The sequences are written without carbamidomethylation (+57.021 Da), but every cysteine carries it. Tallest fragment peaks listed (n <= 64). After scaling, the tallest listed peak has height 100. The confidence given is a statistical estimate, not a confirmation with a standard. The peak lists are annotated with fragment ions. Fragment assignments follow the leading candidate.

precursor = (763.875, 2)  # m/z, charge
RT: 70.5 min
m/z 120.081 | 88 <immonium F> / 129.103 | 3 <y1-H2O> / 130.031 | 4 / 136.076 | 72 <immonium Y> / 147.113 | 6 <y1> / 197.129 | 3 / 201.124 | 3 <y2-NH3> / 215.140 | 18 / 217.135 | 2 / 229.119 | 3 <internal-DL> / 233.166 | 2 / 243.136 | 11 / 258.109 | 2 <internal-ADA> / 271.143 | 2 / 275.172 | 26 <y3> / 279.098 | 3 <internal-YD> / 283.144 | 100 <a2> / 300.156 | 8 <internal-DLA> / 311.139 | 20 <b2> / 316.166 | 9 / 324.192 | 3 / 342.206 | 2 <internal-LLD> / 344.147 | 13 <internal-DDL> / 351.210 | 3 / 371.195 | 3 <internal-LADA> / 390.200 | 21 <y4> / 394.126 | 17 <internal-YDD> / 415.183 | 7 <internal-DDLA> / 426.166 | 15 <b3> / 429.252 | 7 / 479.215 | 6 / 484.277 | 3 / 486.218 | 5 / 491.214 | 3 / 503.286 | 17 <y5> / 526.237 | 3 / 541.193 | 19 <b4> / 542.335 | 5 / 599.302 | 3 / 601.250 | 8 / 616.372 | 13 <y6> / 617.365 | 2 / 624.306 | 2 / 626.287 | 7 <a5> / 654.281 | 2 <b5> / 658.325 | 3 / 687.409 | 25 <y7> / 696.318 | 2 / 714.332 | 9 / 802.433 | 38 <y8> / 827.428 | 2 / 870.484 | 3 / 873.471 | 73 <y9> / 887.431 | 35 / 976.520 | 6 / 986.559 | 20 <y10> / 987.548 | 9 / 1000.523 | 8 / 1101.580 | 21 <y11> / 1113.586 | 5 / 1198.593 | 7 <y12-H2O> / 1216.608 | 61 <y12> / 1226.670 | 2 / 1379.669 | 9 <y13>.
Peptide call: FYDDLADALLDGAK [0.99]
PTMs: none
Chemical formula: C69H103N15O24
Calculated mass: 1525.7300 Da
Protein: 6,7-dimethyl-8-ribityllumazine synthase 1 (ribH1, Q57DY1)
Position in protein: 22-35
Order taken from the database: G12-A13

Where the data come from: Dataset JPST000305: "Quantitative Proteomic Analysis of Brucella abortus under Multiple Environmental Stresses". Derived from Brucella abortus. Experimental condition: strain: 104-M; material: cells. The digest was prepared with trypsin. Data were collected on Q Exactive.